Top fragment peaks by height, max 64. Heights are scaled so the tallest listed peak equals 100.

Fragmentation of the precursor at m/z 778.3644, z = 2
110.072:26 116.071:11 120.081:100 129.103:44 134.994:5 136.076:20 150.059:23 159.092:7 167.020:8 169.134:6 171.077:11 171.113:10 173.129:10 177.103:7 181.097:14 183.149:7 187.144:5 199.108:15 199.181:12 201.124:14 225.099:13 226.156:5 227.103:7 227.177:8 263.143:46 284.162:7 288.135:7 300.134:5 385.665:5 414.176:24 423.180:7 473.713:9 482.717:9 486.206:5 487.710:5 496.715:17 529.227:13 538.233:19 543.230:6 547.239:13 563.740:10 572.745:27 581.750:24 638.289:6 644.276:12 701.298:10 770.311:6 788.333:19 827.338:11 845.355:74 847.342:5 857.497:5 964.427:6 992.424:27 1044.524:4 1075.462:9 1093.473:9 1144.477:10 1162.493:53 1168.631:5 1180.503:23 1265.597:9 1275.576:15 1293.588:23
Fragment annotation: 150.059 y1 +M | 263.143 y2 +L | 225.099 b2 +HS | 486.206 b5 +FGG | 543.230 b6 +G | 644.276 b7 +T | 701.298 b8 +G | 788.333 b9 +S | 845.355 b10 +G | 423.180 b10^2+ | 992.424 b11 +F | 496.715 b11^2+ | 1093.473 b12 +T | 547.239 b12^2+ | 1180.503 b13 +S | 1293.588 b14 +L | 385.665 b9-H2O^2+ | 827.338 b10-H2O | 414.176 b10-H2O^2+ | 487.710 b11-H2O^2+ | 1075.462 b12-H2O | 538.233 b12-H2O^2+ | 1162.493 b13-H2O | 581.750 b13-H2O^2+ | 1275.576 b14-H2O | 638.289 b14-H2O^2+ | 964.427 a11 | 1265.597 a14 | 173.129 int(SL-CO) | 199.181 int(LL-CO) | 201.124 int(SL) | 227.177 int(LL) | 110.072 immonium H | 120.081 immonium F
Call: HSFGGGTGSGFTSLLM
How sure: 0.99
Modified residues: none; Calculated monoisotopic mass: 1554.7137 Da; Mass error: +0.4 ppm; Bonds covered: 12 of 15; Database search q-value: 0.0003; Stretches of unproven order: H1-S2, F3-G5

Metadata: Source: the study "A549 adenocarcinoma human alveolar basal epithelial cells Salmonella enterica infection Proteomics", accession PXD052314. Organisms in this study: Escherichia coli and Homo sapiens. Conditions of this sample: strain: A549; material: cells. No digest: the peptides were measured without adding a protease. Instrument = Orbitrap Exploris 480; fragmentation = HCD.